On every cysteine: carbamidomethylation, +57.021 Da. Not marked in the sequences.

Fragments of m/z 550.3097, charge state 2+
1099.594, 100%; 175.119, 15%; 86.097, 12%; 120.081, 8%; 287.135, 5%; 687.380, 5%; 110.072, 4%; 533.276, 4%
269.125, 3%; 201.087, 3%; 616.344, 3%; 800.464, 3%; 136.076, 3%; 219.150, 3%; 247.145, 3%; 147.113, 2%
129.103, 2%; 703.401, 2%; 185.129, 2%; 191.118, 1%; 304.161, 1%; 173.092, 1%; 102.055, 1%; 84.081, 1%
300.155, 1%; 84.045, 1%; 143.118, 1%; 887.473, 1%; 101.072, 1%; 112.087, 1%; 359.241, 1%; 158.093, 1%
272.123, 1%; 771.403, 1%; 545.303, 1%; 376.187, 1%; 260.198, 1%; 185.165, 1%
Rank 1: EAVLAAADALR [99%]
PTMs: none
Chemical formula: C47H82N14O16
Calculated monoisotopic mass: 1098.6033 Da
Precursor mass error: +1.4 ppm
Cleavages seen: 7 of 10
From protein: Alpha-1,4-glucan:maltose-1-phosphate maltosyltransferase (glgE1, A0ABY3YY71)
Residues: 164-174
Organism: Streptomyces rimosus
Observed mass: 1098.605 Da
Order not fixed by the main ion series: E1-A2, A7-D8, A9-L10
Identified fragments: 84.045 = immonium E-H2O, 86.097 = immonium L/I, 102.055 = a1, 112.087 = immonium R-NH3, 158.093 = y1-NH3, 173.092 = a2, 175.119 = y1, 201.087 = b2, 300.155 = b3, 359.241 = y3, 545.303 = y5, 616.344 = y6, 687.380 = y7, 800.464 = y8

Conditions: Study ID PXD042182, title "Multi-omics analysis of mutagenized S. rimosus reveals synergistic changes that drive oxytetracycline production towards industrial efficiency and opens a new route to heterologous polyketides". The sample under study is from Streptomyces rimosus subsp. rimosus. Sample conditions: material: cells. The sample was digested using trypsin. The mass spectrometer was Q Exactive HF. Fragment m/z values are singly charged equivalents where a charge could be assigned, and as recorded otherwise.